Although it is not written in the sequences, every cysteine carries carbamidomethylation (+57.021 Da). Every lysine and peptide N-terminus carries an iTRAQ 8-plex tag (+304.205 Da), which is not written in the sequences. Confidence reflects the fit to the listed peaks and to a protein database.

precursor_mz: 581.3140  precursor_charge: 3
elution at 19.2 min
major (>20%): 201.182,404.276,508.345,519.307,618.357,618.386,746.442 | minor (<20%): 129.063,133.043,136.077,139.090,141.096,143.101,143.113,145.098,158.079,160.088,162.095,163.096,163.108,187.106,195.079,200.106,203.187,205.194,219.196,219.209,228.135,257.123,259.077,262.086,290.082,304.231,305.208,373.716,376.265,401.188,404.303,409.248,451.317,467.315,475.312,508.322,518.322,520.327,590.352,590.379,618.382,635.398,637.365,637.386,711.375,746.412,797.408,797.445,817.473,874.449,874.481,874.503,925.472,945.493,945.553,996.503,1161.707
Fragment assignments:
133.043,immonium C(cam)
257.123,internal-QAG
404.276,b1
451.317,y1
508.345,y2
519.307,b2
590.379,a3
618.382,b3
637.386,y3
746.442,b4
797.408,y4
817.473,b5
874.503,b6
925.472,y6
996.503,y7
Ranking:
1. VDVQAGACEGK (confidence 0.99)
Elemental formula: C59[13C]14H124N20[15N]2O24S; Monoisotopic mass: 1740.9290 Da; Intensity explained: 42%; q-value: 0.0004; From protein: C4a anaphylatoxin (A0ABI7YU38); Position in protein: 664-674; Species: Felis catus; Order taken from the database: none

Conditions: The material is from Felis catus. Sample conditions: time: 7 days post-infection. Proteins were cut into peptides with trypsin. Instrument | TripleTOF 5600.